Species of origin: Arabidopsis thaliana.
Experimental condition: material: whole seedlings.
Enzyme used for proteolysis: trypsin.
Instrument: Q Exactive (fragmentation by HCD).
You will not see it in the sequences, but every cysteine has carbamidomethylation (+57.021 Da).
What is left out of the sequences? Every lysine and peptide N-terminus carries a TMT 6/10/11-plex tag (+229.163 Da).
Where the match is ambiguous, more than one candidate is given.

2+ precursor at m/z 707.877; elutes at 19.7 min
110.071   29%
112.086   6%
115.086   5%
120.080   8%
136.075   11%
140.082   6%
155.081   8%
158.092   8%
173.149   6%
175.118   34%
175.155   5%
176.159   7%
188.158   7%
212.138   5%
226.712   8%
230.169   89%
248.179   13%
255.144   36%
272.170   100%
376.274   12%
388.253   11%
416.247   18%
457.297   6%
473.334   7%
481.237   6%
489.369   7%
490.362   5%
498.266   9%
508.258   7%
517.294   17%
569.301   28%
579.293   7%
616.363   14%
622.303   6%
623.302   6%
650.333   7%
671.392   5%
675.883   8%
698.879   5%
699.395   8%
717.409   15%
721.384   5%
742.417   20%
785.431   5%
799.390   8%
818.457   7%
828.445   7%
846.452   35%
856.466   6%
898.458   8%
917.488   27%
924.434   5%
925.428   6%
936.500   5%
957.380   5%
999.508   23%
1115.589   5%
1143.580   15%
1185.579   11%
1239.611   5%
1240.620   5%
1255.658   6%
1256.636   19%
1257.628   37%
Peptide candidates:
1. WTVTEAPEPR | 0.99
Mods: only the fixed ones
Chemical formula: C61[13C]4H100N15[15N]O19
Calculated monoisotopic mass: 1413.7455 Da
Share of listed intensity explained: 61%
Backbone bonds with an ion: 8 of 9
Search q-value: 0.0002
Observed mass: 1413.739 Da
Stretches of unproven order: P7-E8
Peak identities:
272.170	y2
230.169	tag ion
255.144	y2-NH3
846.452	b5
175.118	y1
569.301	y5
917.488	b6
999.508	y9
416.247	b1
517.294	b2
1143.580	b8
717.409	b4
616.363	b3
388.253	a1
498.266	y4
898.458	y8
799.390	y7
699.395	b4-H2O
158.092	y1-NH3
818.457	a5
828.445	b5-H2O
112.086	Imm-R-NH3
481.237	y4-NH3
1115.589	a8